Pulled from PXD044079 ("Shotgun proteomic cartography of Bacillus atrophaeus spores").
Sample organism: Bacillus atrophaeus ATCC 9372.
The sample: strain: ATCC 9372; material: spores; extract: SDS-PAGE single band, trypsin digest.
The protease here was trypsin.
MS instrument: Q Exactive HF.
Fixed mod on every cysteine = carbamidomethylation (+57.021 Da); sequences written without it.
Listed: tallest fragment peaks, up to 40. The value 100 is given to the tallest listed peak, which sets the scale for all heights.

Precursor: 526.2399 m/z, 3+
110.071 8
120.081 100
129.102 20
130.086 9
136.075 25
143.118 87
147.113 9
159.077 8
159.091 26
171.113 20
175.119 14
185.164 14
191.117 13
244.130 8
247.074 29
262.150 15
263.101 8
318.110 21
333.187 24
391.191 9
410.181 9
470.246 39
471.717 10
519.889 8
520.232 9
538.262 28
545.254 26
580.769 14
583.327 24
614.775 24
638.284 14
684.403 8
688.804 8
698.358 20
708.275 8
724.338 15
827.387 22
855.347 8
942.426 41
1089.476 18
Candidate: GIMDAFDEDIHSAR - firm, 99%
Mods: none
Chemical formula: C66H101N19O24S
Cleavages seen: 11 of 13
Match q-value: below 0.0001
Taxon: Bacillus atrophaeus
Order not shown by the fragments: G1-I2, S12-A13
Explained peaks:
110.071 8 Imm-H
120.081 100 Imm-F
129.102 20 ?
130.086 9 ?
136.075 25 ?
143.118 87 a2
147.113 9 ?
159.077 8 internal SA
159.091 26 ?
171.113 20 b2
175.119 14 y1
185.164 14 ?
191.117 13 ?
244.130 8 ?
247.074 29 internal MD
262.150 15 ?
263.101 8 internal FD
318.110 21 internal MDA
333.187 24 y3
391.191 9 ?
410.181 9 ?
470.246 39 y4
471.717 10 y8++
519.889 8 ?
520.232 9 prec-H2O+++
538.262 28 ?
545.254 26 y9++
580.769 14 y10++
583.327 24 y5
614.775 24 ?
638.284 14 y11++
684.403 8 ?
688.804 8 ?
698.358 20 y6
708.275 8 ?
724.338 15 ?
827.387 22 y7
855.347 8 ?
942.426 41 y8
1089.476 18 ?